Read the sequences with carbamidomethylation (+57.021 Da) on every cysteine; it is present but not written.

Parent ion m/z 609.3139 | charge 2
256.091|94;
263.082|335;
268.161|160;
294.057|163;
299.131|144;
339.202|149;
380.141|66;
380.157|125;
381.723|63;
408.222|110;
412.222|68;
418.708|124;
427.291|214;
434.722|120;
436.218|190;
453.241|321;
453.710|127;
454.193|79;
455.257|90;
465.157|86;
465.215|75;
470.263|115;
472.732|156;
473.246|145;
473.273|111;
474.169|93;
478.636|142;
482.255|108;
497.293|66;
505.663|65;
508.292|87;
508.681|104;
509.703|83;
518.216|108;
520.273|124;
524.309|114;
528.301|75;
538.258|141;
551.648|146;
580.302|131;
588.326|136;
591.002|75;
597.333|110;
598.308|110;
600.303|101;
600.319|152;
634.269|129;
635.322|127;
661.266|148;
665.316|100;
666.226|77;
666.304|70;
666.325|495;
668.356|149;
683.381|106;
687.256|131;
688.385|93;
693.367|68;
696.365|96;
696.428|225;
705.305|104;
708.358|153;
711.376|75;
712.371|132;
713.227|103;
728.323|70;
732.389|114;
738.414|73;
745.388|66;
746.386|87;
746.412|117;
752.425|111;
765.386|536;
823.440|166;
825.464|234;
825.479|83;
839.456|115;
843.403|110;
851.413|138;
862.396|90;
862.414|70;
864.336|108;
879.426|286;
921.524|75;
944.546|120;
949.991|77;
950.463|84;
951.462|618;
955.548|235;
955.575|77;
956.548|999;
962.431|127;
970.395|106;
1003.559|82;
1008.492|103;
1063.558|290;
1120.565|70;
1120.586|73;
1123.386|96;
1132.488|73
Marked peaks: 765.386 -> y7, 666.325 -> y6, 453.241 -> b5, 1063.558 -> y10, 879.426 -> y8, 436.218 -> b5-NH3, 268.161 -> b3, 600.319 -> precursor-H2O 2+, 339.202 -> b4, 950.463 -> y9, 862.414 -> y8-NH3, 1120.565 -> y11
Candidates:
1. PGLANVGEYAAR 99%
Formula: C53H84N16O17
Bond coverage: 6 of 11
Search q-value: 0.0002
Precursor neutral mass: 1216.613 Da
Residues whose order the peaks leave open: G7-R12

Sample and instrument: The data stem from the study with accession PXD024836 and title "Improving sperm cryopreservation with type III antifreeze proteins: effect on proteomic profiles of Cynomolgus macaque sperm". Recorded for this sample: organism: Macaca fascicularis; material: sperm. For digestion, trypsin was used. The peptides were measured on timsTOF Pro.